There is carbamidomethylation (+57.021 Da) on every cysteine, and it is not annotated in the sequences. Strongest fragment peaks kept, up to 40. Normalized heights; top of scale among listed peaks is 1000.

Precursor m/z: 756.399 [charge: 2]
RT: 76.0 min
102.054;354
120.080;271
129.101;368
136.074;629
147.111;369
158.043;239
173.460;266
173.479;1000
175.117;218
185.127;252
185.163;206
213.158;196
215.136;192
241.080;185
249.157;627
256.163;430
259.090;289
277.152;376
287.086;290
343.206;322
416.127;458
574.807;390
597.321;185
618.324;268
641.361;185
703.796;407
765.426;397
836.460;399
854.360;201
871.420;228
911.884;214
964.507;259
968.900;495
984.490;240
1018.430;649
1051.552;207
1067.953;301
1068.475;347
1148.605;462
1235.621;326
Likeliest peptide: LYSPSQAGAFVLMK (90%)
Elemental formula: C70H110N16O19S; Calculated mass: 1510.7854 Da; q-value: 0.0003
Annotation:
* 147.111 = y1
* 765.426 = y7
* 836.460 = y8
* 1051.552 = y10
* 1148.605 = y11
* 574.807 = y11^2
* 618.324 = y12^2
* 277.152 = b2
* 129.101 = y1-18
* 249.157 = a2
* 120.080 = imm(F)
* 136.074 = imm(Y)

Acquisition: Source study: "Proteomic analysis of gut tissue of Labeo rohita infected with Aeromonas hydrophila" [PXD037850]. Sample organism: Labeo rohita. Enzyme used for proteolysis: trypsin. Instrument: Orbitrap Fusion; fragmentation: HCD.